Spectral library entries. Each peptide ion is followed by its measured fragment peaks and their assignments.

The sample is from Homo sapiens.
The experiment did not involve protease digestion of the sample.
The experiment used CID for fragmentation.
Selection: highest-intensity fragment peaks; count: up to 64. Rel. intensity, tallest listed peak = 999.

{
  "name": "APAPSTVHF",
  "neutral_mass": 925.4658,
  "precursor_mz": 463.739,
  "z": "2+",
  "peaks": [[141.102,71,"a(2)"],[143.118,33],[151.133,27],[169.097,223,"b(2)"],[171.076,18],[171.113,82],[178.243,19],[212.139,15,"a(3)"],[239.175,84],[240.134,225,"b(3)"],[284.197,188],[285.135,14,"y(2)-H2O"],[286.645,14,"y(5)-H2O++"],[298.118,20],[303.145,60,"y(2)"],[321.695,25],[327.214,17],[344.176,180,"y(6)++"],[354.214,14],[367.203,14],[369.232,16],[370.690,35,"y(7)-H2O++"],[378.237,438],[379.695,283,"y(7)++"],[380.727,21],[381.200,210,"b(8)++"],[389.225,14],[389.732,81],[390.206,75],[397.730,51],[398.737,91],[406.740,49],[414.732,16],[419.217,17,"y(8)-H2O++"],[428.222,487,"y(8)++"],[428.256,16],[429.089,17],[430.089,131],[431.087,134],[445.734,16],[446.121,503],[446.239,20],[446.275,33],[447.118,377],[503.262,22,"y(4)"],[522.268,27,"internal-PSTVH"],[572.285,22,"y(5)-H2O"],[590.294,98,"y(5)"],[593.308,23],[601.356,19],[606.322,21,"b(7)-H2O"],[624.333,52,"b(7)"],[628.378,46],[642.383,598],[669.336,21,"y(6)-H2O"],[687.346,999,"y(6)"],[693.401,17],[725.432,36],[740.376,22,"y(7)-H2O"],[755.467,134],[758.384,409,"y(7)"],[761.395,44,"b(8)"],[796.470,57],[855.434,15,"y(8)"]]
}
How sure: near certain